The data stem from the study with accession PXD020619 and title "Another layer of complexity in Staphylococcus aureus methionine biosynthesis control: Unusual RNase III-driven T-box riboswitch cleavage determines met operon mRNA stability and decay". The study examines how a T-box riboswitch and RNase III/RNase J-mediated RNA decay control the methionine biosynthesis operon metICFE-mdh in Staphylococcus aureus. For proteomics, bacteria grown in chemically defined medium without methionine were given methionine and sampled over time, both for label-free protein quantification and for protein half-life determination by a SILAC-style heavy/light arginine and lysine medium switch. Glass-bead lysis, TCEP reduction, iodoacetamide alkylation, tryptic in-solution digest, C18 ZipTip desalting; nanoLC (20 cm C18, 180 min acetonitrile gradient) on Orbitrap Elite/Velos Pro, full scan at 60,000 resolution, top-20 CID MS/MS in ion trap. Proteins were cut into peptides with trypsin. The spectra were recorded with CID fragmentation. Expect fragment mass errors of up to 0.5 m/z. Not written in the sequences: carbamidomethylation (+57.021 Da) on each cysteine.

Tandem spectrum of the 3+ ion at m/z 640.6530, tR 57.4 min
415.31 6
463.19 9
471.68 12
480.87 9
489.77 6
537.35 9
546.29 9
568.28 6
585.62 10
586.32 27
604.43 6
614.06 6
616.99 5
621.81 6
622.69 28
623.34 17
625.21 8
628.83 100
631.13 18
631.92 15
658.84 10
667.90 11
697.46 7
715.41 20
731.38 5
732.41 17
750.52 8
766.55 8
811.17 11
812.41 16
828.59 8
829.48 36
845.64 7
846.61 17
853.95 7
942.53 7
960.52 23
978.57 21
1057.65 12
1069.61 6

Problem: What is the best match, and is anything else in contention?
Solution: EAVK[Label:13C(6)15N(2)]DAQLDINENTADR[Label:13C(6)15N(4)] (0.99)

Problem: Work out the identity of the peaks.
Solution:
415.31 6 y(7)++
463.19 9 unassigned
471.68 12 y(8)++
480.87 9 b(9)-H2O++
489.77 6 b(9)++
537.35 9 b(10)-H2O++
546.29 9 b(10)++
568.28 6 unassigned
585.62 10 unassigned
586.32 27 y(5)+
604.43 6 b(6)-H2O+
614.06 6 unassigned
616.99 5 unassigned
621.81 6 unassigned
622.69 28 unassigned
623.34 17 unassigned
625.21 8 unassigned
628.83 100 unassigned
631.13 18 unassigned
631.92 15 unassigned
658.84 10 unassigned
667.90 11 b(12)++
697.46 7 y(6)-H2O+
715.41 20 y(6)+
731.38 5 unassigned
732.41 17 b(7)-H2O+
750.52 8 b(7)+
766.55 8 b(14)-H2O++
811.17 11 y(14)++ or b(15)++
812.41 16 y(7)-NH3+
828.59 8 unassigned
829.48 36 y(7)+
845.64 7 b(8)-H2O+
846.61 17 unassigned
853.95 7 unassigned
942.53 7 y(8)+
960.52 23 unassigned
978.57 21 b(9)+
1057.65 12 y(9)+
1069.61 6 unassigned

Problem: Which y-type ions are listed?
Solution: y5, y6, y7, y8 and y9.